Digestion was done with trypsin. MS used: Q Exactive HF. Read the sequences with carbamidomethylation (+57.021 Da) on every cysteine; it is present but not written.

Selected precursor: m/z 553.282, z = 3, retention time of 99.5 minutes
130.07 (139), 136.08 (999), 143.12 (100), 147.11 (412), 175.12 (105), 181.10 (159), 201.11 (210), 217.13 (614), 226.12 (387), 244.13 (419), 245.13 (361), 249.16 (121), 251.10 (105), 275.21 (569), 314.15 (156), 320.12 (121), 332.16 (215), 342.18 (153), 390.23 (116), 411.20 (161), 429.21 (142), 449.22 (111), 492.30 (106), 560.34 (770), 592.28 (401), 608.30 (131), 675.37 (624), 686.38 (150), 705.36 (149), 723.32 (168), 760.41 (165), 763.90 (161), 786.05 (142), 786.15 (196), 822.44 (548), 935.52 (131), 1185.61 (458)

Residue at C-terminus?
K, that is, lysine.

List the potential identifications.
MPPFSYLFDGIDKK - 99%

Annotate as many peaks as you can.
immonium Y = 136.08, y1 = 147.11, a2 = 201.11, PF-28 internal = 217.13, DK internal = 244.13, PF internal = 245.13, SY internal = 251.10, y2 = 275.21, PFS-18 internal = 314.15, FDG internal = 320.12, PFS internal = 332.16, PPF internal = 342.18, y3 = 390.23, PPFS internal = 429.21, y5 = 560.34, PPFSY internal = 592.28, PFSYL internal = 608.30, y6 = 675.37, PPFSYL internal = 705.36, b6 = 723.32, y13^2 = 763.90, y7 = 822.44, y8 = 935.52, y10 = 1185.61